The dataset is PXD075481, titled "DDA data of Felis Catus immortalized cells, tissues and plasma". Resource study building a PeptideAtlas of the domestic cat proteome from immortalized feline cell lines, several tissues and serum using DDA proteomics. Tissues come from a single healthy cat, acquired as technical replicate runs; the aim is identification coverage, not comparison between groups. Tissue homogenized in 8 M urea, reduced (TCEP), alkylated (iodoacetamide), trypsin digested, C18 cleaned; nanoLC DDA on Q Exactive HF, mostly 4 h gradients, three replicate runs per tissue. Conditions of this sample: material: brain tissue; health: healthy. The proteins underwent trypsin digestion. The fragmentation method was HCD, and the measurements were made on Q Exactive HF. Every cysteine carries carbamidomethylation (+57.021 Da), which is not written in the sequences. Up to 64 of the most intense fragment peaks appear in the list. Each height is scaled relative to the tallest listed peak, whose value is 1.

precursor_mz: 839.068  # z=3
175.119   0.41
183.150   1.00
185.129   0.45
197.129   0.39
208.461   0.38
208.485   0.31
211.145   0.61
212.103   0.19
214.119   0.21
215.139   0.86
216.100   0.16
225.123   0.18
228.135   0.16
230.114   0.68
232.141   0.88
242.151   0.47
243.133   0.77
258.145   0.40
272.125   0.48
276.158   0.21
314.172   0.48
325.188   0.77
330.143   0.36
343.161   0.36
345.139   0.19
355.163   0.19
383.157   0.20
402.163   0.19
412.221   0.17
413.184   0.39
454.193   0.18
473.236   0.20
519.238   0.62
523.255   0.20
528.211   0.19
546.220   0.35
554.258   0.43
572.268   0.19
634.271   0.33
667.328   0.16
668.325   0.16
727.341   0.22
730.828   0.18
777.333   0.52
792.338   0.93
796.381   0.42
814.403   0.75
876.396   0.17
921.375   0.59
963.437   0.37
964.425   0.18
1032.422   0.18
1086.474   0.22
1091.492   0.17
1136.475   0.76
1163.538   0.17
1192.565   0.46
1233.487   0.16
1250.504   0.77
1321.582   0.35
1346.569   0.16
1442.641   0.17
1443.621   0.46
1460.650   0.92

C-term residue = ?
K (lysine).

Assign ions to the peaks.
276.158,y2 +EK
519.238,y4 +NE
634.271,y5 +D
792.338,y7 +GT
921.375,y8 +E
1136.475,y10 +SQ
1250.504,y11 +N
1460.650,y13 +PL
730.828,y13++
230.114,b2 +TQ
345.139,b3 +D
402.163,b4 +G
572.268,b6 +VA
814.403,b8 +LE
258.145,y2-H2O
1032.422,y9-NH3
1233.487,y11-NH3
1346.569,y12-NH3
1442.641,y13-H2O
1443.621,y13-NH3
212.103,b2-H2O
554.258,b6-H2O
667.328,b7-H2O
668.325,b7-NH3
796.381,b8-H2O
183.150,PL-CO internal
185.129,AL internal
211.145,PL internal
216.100,SQ internal
228.135,LN internal
242.151,IQ internal
272.125,DGV internal
314.172,ALE internal
325.188,PLN internal
330.143,NSQ internal
343.161,DGVA internal
412.221,PLNS internal

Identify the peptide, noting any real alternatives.
TQDGVALEIQPLNSQEGTDNEEK
Est. probability: 0.99
Another precursor seems to contribute: EILGTAQSVGCNVDGR, charge 2, m/z 838.41; its peaks: y1 175.119, y2 232.141, b2 243.133, y7 777.333, y8 876.396, y9 963.437, y10 1091.492